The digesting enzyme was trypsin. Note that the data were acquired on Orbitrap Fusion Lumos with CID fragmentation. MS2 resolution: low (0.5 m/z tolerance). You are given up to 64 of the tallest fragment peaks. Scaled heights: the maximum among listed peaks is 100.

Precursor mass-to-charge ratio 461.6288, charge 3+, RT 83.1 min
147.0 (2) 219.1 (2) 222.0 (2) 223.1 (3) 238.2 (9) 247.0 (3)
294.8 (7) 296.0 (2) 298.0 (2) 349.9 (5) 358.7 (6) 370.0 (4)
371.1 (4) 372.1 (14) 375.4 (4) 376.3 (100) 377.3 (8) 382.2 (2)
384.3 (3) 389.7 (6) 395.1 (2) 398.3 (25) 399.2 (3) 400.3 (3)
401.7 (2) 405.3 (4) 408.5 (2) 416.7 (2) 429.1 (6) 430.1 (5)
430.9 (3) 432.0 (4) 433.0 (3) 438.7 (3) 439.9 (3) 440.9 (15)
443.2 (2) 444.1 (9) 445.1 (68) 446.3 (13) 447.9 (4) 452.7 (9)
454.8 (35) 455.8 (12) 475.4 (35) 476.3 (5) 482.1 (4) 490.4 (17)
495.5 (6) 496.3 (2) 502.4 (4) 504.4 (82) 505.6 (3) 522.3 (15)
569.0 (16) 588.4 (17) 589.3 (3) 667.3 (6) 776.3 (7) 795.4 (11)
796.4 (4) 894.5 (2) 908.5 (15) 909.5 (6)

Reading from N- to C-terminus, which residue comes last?
Lysine, written K.

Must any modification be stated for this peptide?
Yes. To be listed: a TMT 6/10/11-plex tag on K10.

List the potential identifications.
- FVLHAVQLVK[TMT6plex], probability 0.99

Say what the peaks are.
a2 219.1 | y2^2+ 238.2 | b2 247.0 | y4^2+ 358.7 | y1 376.3 | y1 isotope 377.3 | b7^2+ 398.3 | y5^2+ 408.5 | y6^2+ 444.1 | b8^2+ 454.8 | y2 475.4 | y2 isotope 476.3 | b9^2+ 504.4 | y8^2+ 569.0 | y3 588.4 | y3 isotope 589.3 | b6 667.3 | b7 795.4 | b7 isotope 796.4 | b8 908.5 | b8 isotope 909.5

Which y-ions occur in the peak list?
y1, y2, y3, y4, y5, y6 and y8.

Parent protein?
Tripeptidyl-peptidase 2 (TPP2, P29144), residues 688 to 697.

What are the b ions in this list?
b2, b6, b7, b8 and b9.